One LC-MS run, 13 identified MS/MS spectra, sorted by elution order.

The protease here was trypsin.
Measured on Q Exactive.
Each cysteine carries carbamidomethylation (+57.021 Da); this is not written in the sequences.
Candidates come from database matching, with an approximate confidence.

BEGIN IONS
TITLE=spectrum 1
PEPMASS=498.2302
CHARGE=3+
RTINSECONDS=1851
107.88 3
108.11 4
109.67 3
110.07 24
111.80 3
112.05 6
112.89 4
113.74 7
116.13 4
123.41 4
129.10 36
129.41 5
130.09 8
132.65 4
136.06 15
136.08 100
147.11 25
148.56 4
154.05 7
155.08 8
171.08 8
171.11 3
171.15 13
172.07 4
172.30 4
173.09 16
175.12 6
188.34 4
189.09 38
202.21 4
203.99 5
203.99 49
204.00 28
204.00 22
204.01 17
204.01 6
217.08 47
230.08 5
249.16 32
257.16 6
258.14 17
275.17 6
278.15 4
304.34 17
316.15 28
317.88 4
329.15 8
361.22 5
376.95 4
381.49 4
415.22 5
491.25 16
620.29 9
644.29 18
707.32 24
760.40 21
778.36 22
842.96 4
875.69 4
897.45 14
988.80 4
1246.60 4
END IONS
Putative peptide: SEVVNDATSEGEQK
Confidence: firm
Theoretical neutral mass: 1491.6689 Da
Cleavages seen: 7 of 13
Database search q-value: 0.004
Fragment matches:
mz,ion
129.10,y1-H2O
130.09,y1-NH3
147.11,y1
189.09,a2
217.08,b2
257.16,y2-H2O
258.14,y2-NH3
275.17,y2
316.15,b3
329.15,VND internal
415.22,b4
644.29,b6
778.36,y7

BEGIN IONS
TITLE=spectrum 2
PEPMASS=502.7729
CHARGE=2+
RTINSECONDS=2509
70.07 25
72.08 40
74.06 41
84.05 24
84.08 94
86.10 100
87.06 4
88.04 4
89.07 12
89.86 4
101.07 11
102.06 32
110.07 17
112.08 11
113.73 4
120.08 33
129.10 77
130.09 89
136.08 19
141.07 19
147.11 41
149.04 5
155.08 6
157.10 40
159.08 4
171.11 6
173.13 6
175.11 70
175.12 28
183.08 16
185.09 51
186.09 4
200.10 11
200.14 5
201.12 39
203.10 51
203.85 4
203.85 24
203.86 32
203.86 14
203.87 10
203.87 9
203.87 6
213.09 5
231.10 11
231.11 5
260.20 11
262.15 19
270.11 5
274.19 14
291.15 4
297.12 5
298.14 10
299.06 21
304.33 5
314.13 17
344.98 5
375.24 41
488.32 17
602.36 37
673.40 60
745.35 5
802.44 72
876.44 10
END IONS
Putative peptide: TTEANLLSR
Confidence: firm
Theoretical neutral mass: 1003.5298 Da
Cleavages seen: 7 of 8
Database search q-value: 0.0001
Fragment matches:
mz,ion
74.06,a1
84.05,Imm-E-H2O
86.10,Imm-L/I
87.06,Imm-N
102.06,Imm-E
175.11,a2
175.12,y1
185.09,b2-H2O
203.10,b2
262.15,y2
314.13,b3-H2O
375.24,y3
488.32,y4
602.36,y5
673.40,y6
802.44,y7

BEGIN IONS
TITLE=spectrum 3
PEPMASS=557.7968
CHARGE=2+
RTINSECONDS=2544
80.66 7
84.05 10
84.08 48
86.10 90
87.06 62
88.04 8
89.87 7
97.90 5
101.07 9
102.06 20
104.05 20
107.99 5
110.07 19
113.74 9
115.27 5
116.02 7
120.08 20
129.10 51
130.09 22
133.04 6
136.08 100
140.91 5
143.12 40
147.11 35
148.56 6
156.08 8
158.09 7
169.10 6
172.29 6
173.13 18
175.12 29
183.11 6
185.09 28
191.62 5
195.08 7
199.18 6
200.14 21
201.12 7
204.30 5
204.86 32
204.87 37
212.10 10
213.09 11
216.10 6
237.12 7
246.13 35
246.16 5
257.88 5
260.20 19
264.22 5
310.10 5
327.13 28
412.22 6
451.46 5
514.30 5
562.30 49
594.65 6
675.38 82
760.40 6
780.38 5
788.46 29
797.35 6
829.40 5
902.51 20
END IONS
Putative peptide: DPNIITNTAR
Confidence: firm
Theoretical neutral mass: 1113.5778 Da
Cleavages seen: 6 of 9
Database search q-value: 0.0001
Fragment matches:
mz,ion
86.10,Imm-L/I
87.06,Imm-N
88.04,a1
158.09,y1-NH3
175.12,y1
185.09,a2
195.08,b2-H2O
213.09,b2
246.16,y2
310.10,b3-NH3
327.13,b3
562.30,y5
675.38,y6
788.46,y7
902.51,y8

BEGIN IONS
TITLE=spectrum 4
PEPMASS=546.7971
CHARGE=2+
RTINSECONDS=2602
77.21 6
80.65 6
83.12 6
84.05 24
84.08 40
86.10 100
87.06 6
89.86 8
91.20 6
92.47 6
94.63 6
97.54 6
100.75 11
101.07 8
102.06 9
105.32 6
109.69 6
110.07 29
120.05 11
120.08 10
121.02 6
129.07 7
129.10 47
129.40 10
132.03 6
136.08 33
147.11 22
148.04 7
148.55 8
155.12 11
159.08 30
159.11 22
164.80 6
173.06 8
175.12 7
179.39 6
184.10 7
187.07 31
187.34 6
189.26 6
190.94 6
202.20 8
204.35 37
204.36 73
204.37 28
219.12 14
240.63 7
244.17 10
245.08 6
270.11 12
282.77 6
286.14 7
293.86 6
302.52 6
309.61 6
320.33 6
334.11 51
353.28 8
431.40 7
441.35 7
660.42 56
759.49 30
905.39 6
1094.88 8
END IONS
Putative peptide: DAM(ox)VIFRPK
Confidence: good
Theoretical neutral mass: 1091.5798 Da
Cleavages seen: 5 of 8
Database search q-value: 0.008
Fragment matches:
mz,ion
84.08,Imm-K-NH3
86.10,Imm-L/I
120.08,Imm-F
129.10,y1-H2O
147.11,y1
159.08,a2
187.07,b2
244.17,y2
270.11,b3-CH4SO
334.11,b3
660.42,y5
759.49,y6

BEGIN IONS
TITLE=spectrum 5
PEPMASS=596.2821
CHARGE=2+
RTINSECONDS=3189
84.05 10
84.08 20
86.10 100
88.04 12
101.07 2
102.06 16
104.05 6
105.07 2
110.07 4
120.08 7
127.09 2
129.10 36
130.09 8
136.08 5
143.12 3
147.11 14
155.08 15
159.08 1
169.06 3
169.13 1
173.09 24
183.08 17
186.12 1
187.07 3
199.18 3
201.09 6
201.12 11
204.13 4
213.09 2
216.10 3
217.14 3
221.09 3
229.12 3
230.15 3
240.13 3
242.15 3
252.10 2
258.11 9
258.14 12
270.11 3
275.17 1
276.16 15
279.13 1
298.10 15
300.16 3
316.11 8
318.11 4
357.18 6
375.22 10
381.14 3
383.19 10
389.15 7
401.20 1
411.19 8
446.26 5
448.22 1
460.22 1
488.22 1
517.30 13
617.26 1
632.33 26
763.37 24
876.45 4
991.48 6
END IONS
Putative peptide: EADLMDAAVEK
Confidence: firm
Theoretical neutral mass: 1190.5489 Da
Cleavages seen: 9 of 10
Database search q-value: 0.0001
Fragment matches:
mz,ion
84.05,Imm-E-H2O
84.08,Imm-K-NH3
86.10,Imm-L/I
88.04,Imm-D
102.06,a1
104.05,Imm-M
129.10,y1-H2O
130.09,y1-NH3
147.11,y1
159.08,AD-CO internal
173.09,a2
183.08,b2-H2O
187.07,AD internal
201.09,b2
201.12,DL-CO internal
229.12,DL internal
242.15,AAV internal
258.11,DAA internal
258.14,y2-H2O
276.16,y2
298.10,b3-H2O
300.16,ADL internal
316.11,b3
318.11,MDA internal
357.18,DAAV internal
375.22,y3
389.15,MDAA internal
411.19,b4-H2O
446.26,y4
517.30,y5
632.33,y6
763.37,y7
876.45,y8
991.48,y9

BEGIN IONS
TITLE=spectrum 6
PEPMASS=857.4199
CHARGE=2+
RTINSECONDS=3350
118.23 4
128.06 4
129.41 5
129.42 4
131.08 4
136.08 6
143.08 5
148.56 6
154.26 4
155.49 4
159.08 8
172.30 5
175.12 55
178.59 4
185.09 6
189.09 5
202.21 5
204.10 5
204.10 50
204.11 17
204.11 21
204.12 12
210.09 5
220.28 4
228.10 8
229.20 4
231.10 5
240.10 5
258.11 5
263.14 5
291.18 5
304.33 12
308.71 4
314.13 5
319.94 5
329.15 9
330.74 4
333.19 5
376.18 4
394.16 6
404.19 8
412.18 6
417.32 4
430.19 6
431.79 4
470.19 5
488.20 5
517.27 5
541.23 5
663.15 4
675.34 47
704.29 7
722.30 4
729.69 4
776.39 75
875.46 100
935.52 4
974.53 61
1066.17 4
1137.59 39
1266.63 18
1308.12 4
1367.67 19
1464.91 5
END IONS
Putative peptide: ASSTTEYVVTGTLNDR
Confidence: firm
Theoretical neutral mass: 1712.8217 Da
Cleavages seen: 11 of 15
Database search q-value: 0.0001
Fragment matches:
mz,ion
131.08,a2
136.08,Imm-Y
159.08,b2
175.12,y1
189.09,ST internal
228.10,b3-H2O
231.10,TE internal
263.14,YV internal
329.15,b4-H2O
394.16,TEY internal
404.19,y3
430.19,b5-H2O
517.27,y4
675.34,y6
722.30,b7-H2O
776.39,y7
875.46,y8
974.53,y9
1137.59,y10
1266.63,y11
1367.67,y12

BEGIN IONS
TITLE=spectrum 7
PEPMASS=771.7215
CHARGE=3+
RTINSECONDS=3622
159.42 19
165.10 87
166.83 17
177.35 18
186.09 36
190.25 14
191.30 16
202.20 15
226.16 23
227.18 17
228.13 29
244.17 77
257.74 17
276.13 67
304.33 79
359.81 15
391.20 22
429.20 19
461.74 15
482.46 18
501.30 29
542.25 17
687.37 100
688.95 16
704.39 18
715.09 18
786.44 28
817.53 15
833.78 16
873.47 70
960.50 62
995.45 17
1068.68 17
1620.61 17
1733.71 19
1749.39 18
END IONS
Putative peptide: FQNTVHEIQANASSVGEIGSPK
Confidence: good
Theoretical neutral mass: 2312.1397 Da
Cleavages seen: 7 of 21
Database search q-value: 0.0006
Fragment matches:
mz,ion
226.16,y2-H2O
244.17,y2
276.13,b2
501.30,y5
687.37,y7
786.44,y8
873.47,y9
960.50,y10

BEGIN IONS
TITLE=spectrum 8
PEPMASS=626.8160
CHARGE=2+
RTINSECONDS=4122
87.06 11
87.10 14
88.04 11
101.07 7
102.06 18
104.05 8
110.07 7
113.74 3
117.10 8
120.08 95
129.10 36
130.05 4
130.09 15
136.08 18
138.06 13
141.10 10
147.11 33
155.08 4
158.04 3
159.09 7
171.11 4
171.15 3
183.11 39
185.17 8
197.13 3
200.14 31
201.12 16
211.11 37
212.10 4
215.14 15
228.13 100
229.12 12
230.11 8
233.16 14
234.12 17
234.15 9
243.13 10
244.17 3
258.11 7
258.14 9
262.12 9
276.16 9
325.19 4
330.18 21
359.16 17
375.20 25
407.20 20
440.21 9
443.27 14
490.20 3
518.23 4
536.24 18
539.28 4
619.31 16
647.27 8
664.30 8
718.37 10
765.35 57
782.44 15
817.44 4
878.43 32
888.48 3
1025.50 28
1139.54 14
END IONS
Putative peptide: INFLTQEMEK
Confidence: firm
Theoretical neutral mass: 1251.6169 Da
Cleavages seen: 9 of 9
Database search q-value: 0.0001
Fragment matches:
mz,ion
87.06,Imm-N
101.07,Imm-Q
102.06,Imm-E
104.05,Imm-M
120.08,Imm-F
129.10,y1-H2O
130.09,y1-NH3
147.11,y1
197.13,LT-H2O internal
200.14,a2
211.11,b2-NH3
212.10,TQ-H2O internal
215.14,LT internal
228.13,b2
230.11,TQ internal
234.12,NF-CO internal
258.11,QE internal
258.14,y2-H2O
262.12,NF internal
276.16,y2
359.16,TQE internal
375.20,b3
407.20,y3
490.20,TQEM internal
518.23,y4-H2O
536.24,y4
647.27,y5-NH3
664.30,y5
765.35,y6
878.43,y7
1025.50,y8
1139.54,y9

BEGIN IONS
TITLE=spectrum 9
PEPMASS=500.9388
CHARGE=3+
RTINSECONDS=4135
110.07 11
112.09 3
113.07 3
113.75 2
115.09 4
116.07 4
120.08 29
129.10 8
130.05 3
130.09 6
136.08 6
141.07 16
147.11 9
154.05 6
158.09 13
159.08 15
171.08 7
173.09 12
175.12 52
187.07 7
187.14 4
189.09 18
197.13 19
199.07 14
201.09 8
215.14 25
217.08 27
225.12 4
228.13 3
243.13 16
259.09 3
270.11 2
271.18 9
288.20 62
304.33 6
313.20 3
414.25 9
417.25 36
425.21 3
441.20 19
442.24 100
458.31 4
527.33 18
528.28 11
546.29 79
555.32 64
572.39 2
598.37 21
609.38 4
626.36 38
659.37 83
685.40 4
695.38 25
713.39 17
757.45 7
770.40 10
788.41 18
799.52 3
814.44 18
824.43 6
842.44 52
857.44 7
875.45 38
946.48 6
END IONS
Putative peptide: RVGEIASELEELR
Confidence: firm
Theoretical neutral mass: 1499.7944 Da
Cleavages seen: 10 of 12
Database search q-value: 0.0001
Fragment matches:
mz,ion
112.09,Imm-R-NH3
120.08,b2-NH3++
141.07,AS-H2O internal
158.09,y1-NH3
159.08,AS internal
175.12,y1
187.07,GE internal
189.09,SE-CO internal
199.07,SE-H2O internal
215.14,EI-CO internal
217.08,SE internal
225.12,EI-H2O internal
243.13,EI internal
259.09,EE internal
271.18,y2-NH3
288.20,y2
313.20,b3
414.25,a4
417.25,y3
425.21,b4-NH3
442.24,b4
527.33,a5
528.28,y4-H2O
546.29,y4
555.32,b5
598.37,a6
626.36,b6
659.37,y5
685.40,a7
695.38,b7-H2O
713.39,b7
770.40,y6-H2O
788.41,y6
814.44,a8
824.43,b8-H2O
842.44,b8
857.44,y7-H2O
875.45,y7
946.48,y8

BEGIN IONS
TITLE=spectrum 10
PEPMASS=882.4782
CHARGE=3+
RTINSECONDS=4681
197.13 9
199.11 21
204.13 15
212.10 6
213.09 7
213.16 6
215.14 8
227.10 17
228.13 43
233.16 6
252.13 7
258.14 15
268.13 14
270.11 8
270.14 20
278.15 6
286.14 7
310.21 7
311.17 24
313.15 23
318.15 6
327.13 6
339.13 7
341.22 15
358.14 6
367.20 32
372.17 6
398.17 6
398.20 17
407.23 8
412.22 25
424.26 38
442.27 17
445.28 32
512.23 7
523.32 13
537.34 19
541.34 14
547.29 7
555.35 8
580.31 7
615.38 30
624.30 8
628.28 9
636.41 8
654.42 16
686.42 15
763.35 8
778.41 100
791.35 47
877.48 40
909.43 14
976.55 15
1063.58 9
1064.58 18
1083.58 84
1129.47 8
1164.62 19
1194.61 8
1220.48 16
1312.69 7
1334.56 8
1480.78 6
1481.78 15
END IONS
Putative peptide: LNLTIVPSTPEPATQPNDAAGIGLQK
Confidence: good
Theoretical neutral mass: 2644.4072 Da
Cleavages seen: 11 of 25
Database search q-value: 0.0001
Fragment matches:
mz,ion
228.13,b2
252.13,PAT-H2O internal
258.14,y2-NH3
268.13,PST-H2O internal
270.14,PAT internal
286.14,PST internal
310.21,IVP internal
327.13,PND internal
341.22,b3
398.17,PNDA internal
398.20,PATQ internal
424.26,b4-H2O
442.27,b4
445.28,y4
512.23,PSTPE internal
537.34,b5-H2O
541.34,y5-NH3
555.35,b5
615.38,y6
624.30,PEPATQ internal
636.41,b6-H2O
654.42,b6
686.42,y7
1083.58,y11
1194.61,y12-NH3
1312.69,y13
1480.78,y15

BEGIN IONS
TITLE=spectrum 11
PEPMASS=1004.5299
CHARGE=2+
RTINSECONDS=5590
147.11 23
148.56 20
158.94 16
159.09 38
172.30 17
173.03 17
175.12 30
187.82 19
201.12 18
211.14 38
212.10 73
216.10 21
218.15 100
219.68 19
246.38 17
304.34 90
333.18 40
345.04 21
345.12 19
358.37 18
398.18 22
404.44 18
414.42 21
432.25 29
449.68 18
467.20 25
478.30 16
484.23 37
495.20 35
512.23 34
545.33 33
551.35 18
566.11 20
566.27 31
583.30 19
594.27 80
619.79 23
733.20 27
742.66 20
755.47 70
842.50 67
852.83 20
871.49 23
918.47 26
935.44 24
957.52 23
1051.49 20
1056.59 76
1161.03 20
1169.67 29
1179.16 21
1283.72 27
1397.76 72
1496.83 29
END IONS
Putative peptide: GGPNWVNNIVDSPIIVDAK
Confidence: firm
Theoretical neutral mass: 2007.0425 Da
Cleavages seen: 14 of 18
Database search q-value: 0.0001
Fragment matches:
mz,ion
147.11,y1
159.09,Imm-W
201.12,y2-NH3
211.14,PI internal
212.10,b3
218.15,y2
333.18,y3
398.18,PNW internal
432.25,y4
484.23,a5
495.20,b5-NH3
512.23,b5
545.33,y5
594.27,b6-NH3
755.47,y7
842.50,y8
935.44,b9-NH3
957.52,y9
1056.59,y10
1169.67,y11
1283.72,y12
1397.76,y13
1496.83,y14

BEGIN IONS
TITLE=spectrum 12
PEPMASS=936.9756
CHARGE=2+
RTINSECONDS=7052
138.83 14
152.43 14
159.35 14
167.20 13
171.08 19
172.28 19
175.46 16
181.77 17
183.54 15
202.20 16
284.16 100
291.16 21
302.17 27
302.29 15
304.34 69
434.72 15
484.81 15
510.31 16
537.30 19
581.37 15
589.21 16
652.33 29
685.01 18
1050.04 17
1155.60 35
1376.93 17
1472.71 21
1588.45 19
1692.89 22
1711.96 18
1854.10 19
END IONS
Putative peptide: TSIVDMAYNLIDSGFVK
Confidence: good
Theoretical neutral mass: 1871.9339 Da
Cleavages seen: 5 of 16
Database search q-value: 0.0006
Fragment matches:
mz,ion
171.08,b2-H2O
284.16,b3-H2O
302.17,b3
537.30,y5
652.33,y6
1155.60,y10
1472.71,y13

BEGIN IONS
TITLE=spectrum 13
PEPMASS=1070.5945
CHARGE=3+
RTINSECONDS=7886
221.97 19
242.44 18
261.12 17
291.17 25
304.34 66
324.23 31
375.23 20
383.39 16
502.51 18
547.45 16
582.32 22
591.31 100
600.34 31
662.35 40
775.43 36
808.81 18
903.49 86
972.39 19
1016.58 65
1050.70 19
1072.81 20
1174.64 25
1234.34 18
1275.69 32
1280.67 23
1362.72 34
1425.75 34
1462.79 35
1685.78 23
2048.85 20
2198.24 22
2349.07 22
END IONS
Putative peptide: GTITNILEENVLQPLLVSTSAIQLASETVR
Confidence: good
Theoretical neutral mass: 3208.7555 Da
Cleavages seen: 11 of 29
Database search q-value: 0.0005
Fragment matches:
mz,ion
324.23,PLL internal
375.23,y3
582.32,b6-H2O
591.31,y5
600.34,b6
662.35,y6
775.43,y7
903.49,y8
1016.58,y9
1174.64,y11
1275.69,y12
1280.67,b12-NH3
1362.72,y13
1425.75,b13